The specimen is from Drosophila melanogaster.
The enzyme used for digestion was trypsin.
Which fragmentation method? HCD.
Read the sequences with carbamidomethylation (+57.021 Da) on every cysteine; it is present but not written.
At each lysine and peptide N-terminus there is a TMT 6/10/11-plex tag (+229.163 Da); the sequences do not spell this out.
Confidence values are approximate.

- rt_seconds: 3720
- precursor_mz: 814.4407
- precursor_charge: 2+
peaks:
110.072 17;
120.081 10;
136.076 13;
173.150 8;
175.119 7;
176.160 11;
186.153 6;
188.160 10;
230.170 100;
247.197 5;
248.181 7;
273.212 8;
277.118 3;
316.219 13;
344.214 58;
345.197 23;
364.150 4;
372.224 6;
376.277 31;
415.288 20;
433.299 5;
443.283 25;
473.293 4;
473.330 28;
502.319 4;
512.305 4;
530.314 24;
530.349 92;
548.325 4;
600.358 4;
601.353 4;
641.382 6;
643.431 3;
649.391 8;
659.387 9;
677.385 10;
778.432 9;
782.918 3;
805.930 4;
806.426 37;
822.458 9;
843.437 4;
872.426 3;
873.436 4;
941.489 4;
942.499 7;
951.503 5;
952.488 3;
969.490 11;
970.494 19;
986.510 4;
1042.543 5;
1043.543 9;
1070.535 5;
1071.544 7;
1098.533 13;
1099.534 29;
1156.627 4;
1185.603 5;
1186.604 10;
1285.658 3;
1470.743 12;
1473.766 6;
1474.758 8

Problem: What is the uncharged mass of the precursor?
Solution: Subtract 1.00728 from the m/z and multiply the result by 2: 1626.867 Da.

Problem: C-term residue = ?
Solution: Lysine, symbol K.

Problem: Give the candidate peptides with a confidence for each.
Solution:
1) NVSFEYEPGK (confidence 99%)

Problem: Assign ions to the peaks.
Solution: 376.277: y_1; 433.299: y_2; 530.349: y_3; 822.458: y_5; 951.503: y_6; 1185.603: y_8; 344.214: b_1; 443.283: b_2; 530.314: b_3; 677.385: b_4; 806.426: b_5; 969.490: b_6; 1098.533: b_7; 641.382: y_4-H2O; 512.305: b_3-H2O; 316.219: a_1; 415.288: a_2; 502.319: a_3; 649.391: a_4; 778.432: a_5; 941.489: a_6; 1070.535: a_7; 805.930: precursor-NH3^2; 277.118: internal-FE; 364.150: internal-SFE; 120.081: imm(F); 136.076: imm(Y); 230.170: intact tag

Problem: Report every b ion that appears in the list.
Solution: b1, b2, b3, b4, b5, b6 and b7.

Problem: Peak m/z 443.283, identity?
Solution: Identity of m/z 443.283: b_2 - the first 2 residues (NV), charge 1+.

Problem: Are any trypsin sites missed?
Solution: No missed cleavages.